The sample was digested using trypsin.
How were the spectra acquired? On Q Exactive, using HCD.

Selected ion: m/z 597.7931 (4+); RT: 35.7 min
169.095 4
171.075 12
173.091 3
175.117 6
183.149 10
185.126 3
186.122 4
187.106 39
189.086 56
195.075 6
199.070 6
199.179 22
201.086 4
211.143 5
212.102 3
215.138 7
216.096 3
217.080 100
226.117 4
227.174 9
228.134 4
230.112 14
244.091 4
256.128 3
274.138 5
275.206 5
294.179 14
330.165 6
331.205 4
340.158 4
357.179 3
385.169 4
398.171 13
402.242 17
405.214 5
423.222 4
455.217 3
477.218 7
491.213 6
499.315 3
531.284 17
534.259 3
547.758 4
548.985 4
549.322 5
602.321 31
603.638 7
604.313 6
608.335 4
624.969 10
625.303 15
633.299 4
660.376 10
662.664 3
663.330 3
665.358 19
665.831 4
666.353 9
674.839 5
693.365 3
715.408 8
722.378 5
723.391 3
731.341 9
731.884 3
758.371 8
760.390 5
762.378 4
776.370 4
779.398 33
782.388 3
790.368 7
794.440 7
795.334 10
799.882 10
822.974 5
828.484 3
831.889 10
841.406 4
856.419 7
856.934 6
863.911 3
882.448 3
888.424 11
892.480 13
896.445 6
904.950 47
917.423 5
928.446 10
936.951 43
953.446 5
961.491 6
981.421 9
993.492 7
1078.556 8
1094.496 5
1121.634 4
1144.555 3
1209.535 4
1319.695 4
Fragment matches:
169.095	b2-H2O
187.106	b2
256.128	b3-H2O
274.138	b3
294.179	y2
330.165	internal SEL
385.169	b4-H2O
405.214	y3-H2O
423.222	y3
624.969	y14^3
625.303	y14^3 isotope
662.664	y15^3
665.358	y4
722.378	y5
758.371	y11^2
799.882	y12-CH4SO^2
831.889	y12^2
888.424	y13^2
904.950	y14-CH4SO^2
928.446	y14-NH3^2
936.951	y14^2
961.491	y15-CH4SO^2
993.492	y15^2
Top hit: SVSELPIM[Oxidation]HQDWLNGK[Glutaryl]EFK (75%)